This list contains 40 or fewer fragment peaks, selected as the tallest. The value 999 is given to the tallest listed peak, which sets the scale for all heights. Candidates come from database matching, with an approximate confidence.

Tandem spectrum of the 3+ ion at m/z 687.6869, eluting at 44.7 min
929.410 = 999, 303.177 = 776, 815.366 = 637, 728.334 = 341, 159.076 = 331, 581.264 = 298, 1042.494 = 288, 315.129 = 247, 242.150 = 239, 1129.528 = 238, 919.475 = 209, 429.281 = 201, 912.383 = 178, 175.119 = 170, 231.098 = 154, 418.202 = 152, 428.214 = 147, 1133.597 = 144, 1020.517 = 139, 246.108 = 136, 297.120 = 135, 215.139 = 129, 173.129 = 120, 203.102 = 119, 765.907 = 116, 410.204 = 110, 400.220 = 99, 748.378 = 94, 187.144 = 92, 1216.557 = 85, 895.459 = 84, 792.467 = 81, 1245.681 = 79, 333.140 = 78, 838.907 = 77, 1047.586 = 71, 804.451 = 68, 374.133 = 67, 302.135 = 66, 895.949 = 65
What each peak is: y4 429.281, y7 +SYL 792.467, y11 1245.681, y14^2 +PST 765.907, b2 +TE 231.098, b3 +A 302.135, a2 203.102
Peptide call: TEATQPSTPQDISYLPKGK 90%
Modified residues: none | Monoisotopic mass: 2060.0426 Da | Precursor error: -1.8 ppm | Explained intensity: 10% | Organism: Mus musculus

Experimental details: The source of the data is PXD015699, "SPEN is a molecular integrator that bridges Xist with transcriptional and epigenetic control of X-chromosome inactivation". The sample material stems from Mus musculus. Sample details: material: nuclear extract; extract: GFP-trap immunoprecipitate. Protein cleavage by trypsin. Tandem mass spectra were obtained on Q Exactive HF-X by means of HCD fragmentation.